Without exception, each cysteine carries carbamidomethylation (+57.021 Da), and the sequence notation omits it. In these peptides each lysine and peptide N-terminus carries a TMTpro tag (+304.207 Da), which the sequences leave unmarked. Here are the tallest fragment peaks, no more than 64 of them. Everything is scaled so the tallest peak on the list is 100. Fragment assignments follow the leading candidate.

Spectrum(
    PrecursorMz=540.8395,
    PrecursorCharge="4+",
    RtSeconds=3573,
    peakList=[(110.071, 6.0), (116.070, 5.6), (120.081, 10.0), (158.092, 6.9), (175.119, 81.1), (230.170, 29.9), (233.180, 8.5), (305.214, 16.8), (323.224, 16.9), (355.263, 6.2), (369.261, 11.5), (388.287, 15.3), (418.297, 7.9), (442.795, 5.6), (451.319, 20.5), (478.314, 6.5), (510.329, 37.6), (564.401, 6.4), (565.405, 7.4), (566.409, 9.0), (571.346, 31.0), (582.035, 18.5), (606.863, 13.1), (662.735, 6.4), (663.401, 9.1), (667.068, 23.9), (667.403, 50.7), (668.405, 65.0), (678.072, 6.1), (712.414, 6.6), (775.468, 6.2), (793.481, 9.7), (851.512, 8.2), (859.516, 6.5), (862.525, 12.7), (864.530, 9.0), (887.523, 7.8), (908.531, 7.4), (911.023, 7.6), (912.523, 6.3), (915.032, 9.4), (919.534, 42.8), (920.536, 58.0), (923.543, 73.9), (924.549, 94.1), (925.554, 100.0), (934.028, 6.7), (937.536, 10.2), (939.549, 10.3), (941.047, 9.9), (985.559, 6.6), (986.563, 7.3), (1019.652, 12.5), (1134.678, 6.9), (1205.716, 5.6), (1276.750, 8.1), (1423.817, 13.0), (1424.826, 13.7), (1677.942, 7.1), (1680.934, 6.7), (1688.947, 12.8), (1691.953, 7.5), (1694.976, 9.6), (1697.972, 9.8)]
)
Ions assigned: 120.081 imm. F | 158.092 y(1)-17 | 175.119 y(1) | 305.214 intact tag | 369.261 b(1)^2 | 442.795 b(2)^2 | 478.314 b(3)^2 | 510.329 y(6)^2 | 571.346 b(5)^2 | 582.035 b(8)^3 | 606.863 b(6)^2 | 712.414 y(10)^2 | 1019.652 y(6) | 1134.678 y(7) | 1205.716 y(8) | 1276.750 y(9) | 1423.817 y(10) | 1424.826 y(10)+i
Peptide matches:
- KFAADAVKLER (99%)
Mods: only the fixed ones; Theoretical neutral mass: 2159.3248 Da; Share of listed intensity explained: 26%; Bonds covered: 8 of 10; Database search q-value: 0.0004; Organism: Homo sapiens; Measured neutral mass: 2159.329 Da; Order not shown by the fragments: V7-K8, L9-E10

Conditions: Sample from Homo sapiens. Cleavage enzyme: trypsin. Spectra from Orbitrap Exploris 480, fragmentation method HCD.